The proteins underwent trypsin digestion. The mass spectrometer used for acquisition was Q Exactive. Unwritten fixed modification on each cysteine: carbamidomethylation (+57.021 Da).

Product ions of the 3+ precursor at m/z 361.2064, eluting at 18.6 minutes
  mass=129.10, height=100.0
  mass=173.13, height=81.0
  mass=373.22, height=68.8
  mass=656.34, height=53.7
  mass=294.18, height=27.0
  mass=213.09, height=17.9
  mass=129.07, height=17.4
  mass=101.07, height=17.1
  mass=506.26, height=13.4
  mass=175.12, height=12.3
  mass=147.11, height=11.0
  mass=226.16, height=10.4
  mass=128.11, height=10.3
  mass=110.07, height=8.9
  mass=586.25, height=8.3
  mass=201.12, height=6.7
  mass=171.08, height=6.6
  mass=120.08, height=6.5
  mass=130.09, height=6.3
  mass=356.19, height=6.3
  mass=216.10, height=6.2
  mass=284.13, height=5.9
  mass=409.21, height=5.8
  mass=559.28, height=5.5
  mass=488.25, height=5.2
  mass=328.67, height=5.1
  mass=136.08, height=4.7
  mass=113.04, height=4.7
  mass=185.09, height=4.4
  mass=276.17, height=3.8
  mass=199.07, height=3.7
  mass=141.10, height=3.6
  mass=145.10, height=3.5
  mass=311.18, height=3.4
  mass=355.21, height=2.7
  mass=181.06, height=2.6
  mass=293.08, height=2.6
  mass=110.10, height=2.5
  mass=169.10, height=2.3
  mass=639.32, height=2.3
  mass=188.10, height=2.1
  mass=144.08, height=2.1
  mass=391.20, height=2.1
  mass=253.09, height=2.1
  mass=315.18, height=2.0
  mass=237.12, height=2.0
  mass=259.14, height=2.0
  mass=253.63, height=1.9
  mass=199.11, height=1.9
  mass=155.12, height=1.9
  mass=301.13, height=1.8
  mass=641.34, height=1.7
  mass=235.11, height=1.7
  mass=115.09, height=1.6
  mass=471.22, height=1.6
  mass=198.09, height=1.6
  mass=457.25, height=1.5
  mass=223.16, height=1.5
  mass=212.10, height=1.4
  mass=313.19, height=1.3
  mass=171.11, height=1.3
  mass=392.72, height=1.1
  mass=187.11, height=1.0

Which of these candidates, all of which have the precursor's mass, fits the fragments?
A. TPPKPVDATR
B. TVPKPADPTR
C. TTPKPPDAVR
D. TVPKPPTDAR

B (TVPKPADPTR).

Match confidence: confident
Fragment ions: 175.12: y1; 276.17: y2; 373.22: y3; 187.11: y3++; 488.25: y4; 559.28: y5; 656.34: y6; 328.67: y6++; 392.72: y7++; 201.12: b2; 259.14: y2-NH3; 355.21: y3-H2O; 356.19: y3-NH3; 471.22: y4-NH3; 639.32: y6-NH3; 173.13: a2; 141.10: internal-PA-CO; 169.10: internal-PA; 171.11: internal-PT-CO; 185.09: internal-DP-CO; 199.11: internal-PT; 213.09: internal-DP; 226.16: internal-PK; 284.13: internal-PAD